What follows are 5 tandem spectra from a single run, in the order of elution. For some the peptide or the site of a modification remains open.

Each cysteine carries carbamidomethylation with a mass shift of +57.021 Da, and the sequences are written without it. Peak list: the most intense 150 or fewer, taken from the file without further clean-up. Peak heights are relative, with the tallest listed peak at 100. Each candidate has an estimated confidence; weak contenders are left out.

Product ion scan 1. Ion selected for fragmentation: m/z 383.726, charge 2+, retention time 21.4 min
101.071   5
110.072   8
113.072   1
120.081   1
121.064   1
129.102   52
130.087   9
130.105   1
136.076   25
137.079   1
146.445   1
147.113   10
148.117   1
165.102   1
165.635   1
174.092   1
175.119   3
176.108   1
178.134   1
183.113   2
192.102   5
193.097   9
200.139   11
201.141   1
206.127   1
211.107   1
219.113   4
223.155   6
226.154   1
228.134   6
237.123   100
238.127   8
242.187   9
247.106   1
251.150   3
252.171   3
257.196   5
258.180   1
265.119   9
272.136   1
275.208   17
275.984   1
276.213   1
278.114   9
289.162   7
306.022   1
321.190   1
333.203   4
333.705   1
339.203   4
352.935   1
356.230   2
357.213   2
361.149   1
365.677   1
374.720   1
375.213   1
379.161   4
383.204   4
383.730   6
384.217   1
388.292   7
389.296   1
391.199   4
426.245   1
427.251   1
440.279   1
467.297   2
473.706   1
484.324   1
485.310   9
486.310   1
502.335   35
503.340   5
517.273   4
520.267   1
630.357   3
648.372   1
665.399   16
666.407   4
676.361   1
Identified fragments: no assignments
Assignment: no reliable match

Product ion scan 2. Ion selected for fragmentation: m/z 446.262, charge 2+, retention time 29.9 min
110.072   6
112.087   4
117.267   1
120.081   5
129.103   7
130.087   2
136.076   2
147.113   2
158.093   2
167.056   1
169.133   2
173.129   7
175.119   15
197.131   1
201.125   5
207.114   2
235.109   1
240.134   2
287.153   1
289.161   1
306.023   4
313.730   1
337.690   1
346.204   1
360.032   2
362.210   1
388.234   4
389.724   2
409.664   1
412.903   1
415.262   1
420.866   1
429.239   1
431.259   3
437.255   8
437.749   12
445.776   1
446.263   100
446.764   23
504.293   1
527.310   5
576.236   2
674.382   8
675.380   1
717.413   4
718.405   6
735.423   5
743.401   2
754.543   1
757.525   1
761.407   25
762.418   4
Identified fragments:
immonium R-NH3 112.087
immonium F 120.081
y1-NH3 158.093
a2 173.129
y1 175.119
b2 201.125
SF-CO internal 207.114
SF internal 235.109
y2 289.161
y5-NH3²⁺ 337.690
y5²⁺ 346.204
y3 388.234
y6²⁺ 389.724
precursor-H2O²⁺ 437.255
precursor-NH3²⁺ 437.749
precursor²⁺ 446.263
precursor²⁺ isotope 446.764
b4 504.293
y4-NH3 527.310
y5-NH3 674.382
y5-NH3 isotope 675.380
b6 717.413
y6-NH3 761.407
Assignment: ISFRVNR 0.70

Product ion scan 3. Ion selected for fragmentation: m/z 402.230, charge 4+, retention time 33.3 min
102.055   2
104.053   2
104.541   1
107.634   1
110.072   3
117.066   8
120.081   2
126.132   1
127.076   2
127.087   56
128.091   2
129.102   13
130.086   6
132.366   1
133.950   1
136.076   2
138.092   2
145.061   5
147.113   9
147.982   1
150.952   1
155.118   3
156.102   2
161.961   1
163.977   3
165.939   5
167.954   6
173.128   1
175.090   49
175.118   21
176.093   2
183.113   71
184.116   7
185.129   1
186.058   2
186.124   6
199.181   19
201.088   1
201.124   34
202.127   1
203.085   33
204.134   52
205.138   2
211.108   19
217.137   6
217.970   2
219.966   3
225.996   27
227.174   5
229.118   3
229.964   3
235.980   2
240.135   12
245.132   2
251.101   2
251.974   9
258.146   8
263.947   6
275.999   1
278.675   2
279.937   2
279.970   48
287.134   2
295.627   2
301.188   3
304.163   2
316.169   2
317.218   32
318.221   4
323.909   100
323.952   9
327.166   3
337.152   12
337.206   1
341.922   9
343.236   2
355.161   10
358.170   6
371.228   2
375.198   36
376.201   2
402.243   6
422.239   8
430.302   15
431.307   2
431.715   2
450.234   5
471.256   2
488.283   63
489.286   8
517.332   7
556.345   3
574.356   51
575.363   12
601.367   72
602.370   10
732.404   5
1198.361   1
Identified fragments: no assignments
Assignment: no confident match

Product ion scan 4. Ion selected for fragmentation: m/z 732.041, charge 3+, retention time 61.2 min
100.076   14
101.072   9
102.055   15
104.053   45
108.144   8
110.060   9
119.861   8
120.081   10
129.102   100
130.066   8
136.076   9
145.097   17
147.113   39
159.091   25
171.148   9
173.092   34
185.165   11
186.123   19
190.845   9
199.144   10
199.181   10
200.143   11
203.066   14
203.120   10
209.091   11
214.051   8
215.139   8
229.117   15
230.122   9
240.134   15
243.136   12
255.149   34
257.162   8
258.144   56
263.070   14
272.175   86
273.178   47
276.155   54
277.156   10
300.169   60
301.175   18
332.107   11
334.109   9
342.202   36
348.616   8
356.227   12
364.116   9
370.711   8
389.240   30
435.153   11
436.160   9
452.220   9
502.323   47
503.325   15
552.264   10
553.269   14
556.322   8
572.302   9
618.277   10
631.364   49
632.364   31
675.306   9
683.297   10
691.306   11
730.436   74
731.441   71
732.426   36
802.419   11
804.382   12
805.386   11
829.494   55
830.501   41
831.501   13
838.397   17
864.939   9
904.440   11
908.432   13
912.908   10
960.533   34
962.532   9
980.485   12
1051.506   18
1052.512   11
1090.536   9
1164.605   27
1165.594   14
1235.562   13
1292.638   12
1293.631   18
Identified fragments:
immonium E 102.055
immonium M 104.053
y1-H2O 129.102
y2-NH3²⁺ 130.066
a2 145.097
y1 147.113
VV-CO internal 171.148
b2 173.092
GK internal 186.123
VV internal 199.144
SD internal 203.066
VE internal 229.117
AGK internal 257.162
y2-H2O 258.144
M[Oxidation]D internal 263.070
y2 276.155
y2 isotope 277.156
SDE internal 332.107
VEL internal 342.202
TM[Oxidation]D internal 364.116
y3 389.240
b4 435.153
y4 502.323
y4 isotope 503.325
b11²⁺ 553.269
y5 631.364
y5 isotope 632.364
b13²⁺ 683.297
b7 691.306
y6 730.436
b8 804.382
b8 isotope 805.386
y7 829.494
y7 isotope 830.501
y7 2nd isotope 831.501
y8 960.533
Assignment: ATM[Oxidation]DAGKLVSDEMVVELIEK 0.99
Matched intensity: 53%
Backbone bonds with an ion: 13 of 19
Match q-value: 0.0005

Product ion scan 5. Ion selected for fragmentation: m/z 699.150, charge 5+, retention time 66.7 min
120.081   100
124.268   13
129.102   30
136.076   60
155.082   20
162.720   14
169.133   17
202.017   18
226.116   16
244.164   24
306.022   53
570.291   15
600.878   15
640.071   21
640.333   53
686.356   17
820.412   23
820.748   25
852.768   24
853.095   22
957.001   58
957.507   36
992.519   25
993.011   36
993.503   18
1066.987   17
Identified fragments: no assignments
Assignment: unidentified

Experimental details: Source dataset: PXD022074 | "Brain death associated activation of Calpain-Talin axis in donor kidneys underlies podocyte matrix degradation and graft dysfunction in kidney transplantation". Species: Homo sapiens. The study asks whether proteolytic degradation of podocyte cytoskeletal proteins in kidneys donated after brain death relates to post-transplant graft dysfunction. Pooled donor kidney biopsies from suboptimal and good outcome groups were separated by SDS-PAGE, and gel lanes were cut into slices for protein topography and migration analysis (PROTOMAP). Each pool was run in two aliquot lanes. Sample details: run type: fraction series; material: kidney cortex biopsy, pooled; fraction: gel slice 18. The proteins were cleaved with trypsin. Tandem mass spectra were obtained on Q Exactive HF.